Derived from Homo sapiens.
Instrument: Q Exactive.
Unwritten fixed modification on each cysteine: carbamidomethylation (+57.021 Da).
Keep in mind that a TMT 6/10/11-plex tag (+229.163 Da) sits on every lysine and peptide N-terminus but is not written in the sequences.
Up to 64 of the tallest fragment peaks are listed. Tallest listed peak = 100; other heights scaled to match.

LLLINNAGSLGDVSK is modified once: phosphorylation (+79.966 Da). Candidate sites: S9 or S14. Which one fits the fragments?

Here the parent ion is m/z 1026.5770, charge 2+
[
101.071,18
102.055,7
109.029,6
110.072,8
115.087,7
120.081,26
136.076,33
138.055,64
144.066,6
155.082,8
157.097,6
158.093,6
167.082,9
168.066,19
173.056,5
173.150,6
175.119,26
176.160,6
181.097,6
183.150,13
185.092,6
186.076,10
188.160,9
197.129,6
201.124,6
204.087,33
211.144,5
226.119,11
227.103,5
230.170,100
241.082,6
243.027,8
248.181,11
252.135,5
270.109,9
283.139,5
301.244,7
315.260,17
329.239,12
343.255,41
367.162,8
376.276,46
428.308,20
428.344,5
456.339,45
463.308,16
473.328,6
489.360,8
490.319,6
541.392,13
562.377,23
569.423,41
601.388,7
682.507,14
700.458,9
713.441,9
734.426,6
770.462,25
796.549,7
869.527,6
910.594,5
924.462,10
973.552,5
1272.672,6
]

Supporting ion data: y2 at 463.308, y3 at 562.377 and y5 at 734.426. Fit: S9, not S14. The site turns out to be S9: LLLINNAGS(ph)LGDVSK.

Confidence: firm
Fragment assignments: y1 (376.276), y2 (463.308), y3 (562.377), y5 (734.426), b1 (343.255), b2 (456.339), b3 (569.423), b4 (682.507), b5 (796.549), b6 (910.594), y8-H3PO4 (973.552), y11-H3PO4 (1272.672), a1 (315.260), a2 (428.344), cleaved tag (230.170)